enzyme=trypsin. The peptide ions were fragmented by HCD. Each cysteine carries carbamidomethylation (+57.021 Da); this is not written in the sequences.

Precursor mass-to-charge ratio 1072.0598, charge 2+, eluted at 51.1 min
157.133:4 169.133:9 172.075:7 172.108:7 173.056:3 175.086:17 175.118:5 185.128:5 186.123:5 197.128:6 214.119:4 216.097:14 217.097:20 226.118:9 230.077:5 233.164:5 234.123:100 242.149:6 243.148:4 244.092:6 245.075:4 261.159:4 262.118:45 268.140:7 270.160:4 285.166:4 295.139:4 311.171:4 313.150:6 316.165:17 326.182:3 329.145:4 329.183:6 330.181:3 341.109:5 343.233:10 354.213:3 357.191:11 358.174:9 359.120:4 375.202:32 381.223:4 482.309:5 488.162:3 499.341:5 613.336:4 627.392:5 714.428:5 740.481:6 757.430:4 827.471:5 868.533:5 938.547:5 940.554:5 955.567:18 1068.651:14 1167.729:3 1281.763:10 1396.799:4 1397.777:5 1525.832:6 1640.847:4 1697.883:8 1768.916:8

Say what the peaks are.
343.233,y3
627.392,y5
740.481,y6
868.533,y7
955.567,y8
1068.651,y9
1167.729,y10
1281.763,y11
1396.799,y12
1525.832,y13
1640.847,y14
1697.883,y15
1768.916,y16
262.118,b2
375.202,b3
482.309,y4-17
938.547,y8-17
357.191,b3-18
358.174,b3-17
234.123,a2
157.133,LA-28 internal
169.133,PV-28 internal
173.056,GD internal
185.128,LA internal
186.123,NV-28 internal
197.128,PV internal
214.119,NV internal
216.097,SQ internal
230.077,DN internal
233.164,FL-28 internal
242.149,QI internal
244.092,AGD internal
245.075,DE internal
261.159,FL internal
285.166,QR internal
311.171,ISQ-18 internal
329.145,DNV internal
329.183,ISQ internal
341.109,EDN-18 internal
359.120,EDN internal

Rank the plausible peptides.
NFLAGDEDNVISQIQRPVK
Estimated confidence: firm

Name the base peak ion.
mz=234.123; ion=a2; description=the first 2 residues (NF), charge 1+, minus CO

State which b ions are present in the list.
b2 and b3.

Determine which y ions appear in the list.
y3, y5, y6, y7, y8, y9, y10, y11, y12, y13, y14, y15 and y16.

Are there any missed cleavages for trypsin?
Count: 0.